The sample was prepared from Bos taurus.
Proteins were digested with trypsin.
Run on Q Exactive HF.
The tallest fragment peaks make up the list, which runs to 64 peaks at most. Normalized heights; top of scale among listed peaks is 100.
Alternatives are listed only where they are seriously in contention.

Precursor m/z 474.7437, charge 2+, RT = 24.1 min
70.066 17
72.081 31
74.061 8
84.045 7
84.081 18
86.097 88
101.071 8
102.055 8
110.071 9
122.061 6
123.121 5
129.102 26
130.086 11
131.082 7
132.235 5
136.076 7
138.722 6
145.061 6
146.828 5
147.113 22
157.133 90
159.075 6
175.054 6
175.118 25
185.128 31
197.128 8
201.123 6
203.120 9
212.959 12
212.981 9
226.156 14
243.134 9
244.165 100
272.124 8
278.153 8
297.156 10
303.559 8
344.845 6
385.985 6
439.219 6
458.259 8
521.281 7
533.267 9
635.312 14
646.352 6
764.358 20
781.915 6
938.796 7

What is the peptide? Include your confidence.
ALENSGVMK
Chance of being right: 0.99
Other possibilities: none

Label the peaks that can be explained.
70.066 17 ?
72.081 31 imm V
74.061 8 ?
84.045 7 imm E-H2O
84.081 18 imm K-NH3
86.097 88 imm L/I
101.071 8 ?
102.055 8 imm E
110.071 9 ?
122.061 6 ?
123.121 5 ?
129.102 26 y1-H2O+
130.086 11 y1-NH3+
131.082 7 ?
132.235 5 ?
136.076 7 ?
138.722 6 ?
145.061 6 int(SG)
146.828 5 ?
147.113 22 y1+
157.133 90 a2+
159.075 6 ?
175.054 6 ?
175.118 25 ?
185.128 31 b2+
197.128 8 ?
201.123 6 ?
203.120 9 ?
212.959 12 ?
212.981 9 ?
226.156 14 ?
243.134 9 int(LE)
244.165 100 ?
272.124 8 ?
278.153 8 y2+
297.156 10 ?
303.559 8 ?
344.845 6 ?
385.985 6 ?
439.219 6 y8++
458.259 8 ?
521.281 7 y5+
533.267 9 ?
635.312 14 y6+
646.352 6 ?
764.358 20 y7+
781.915 6 ?
938.796 7 ?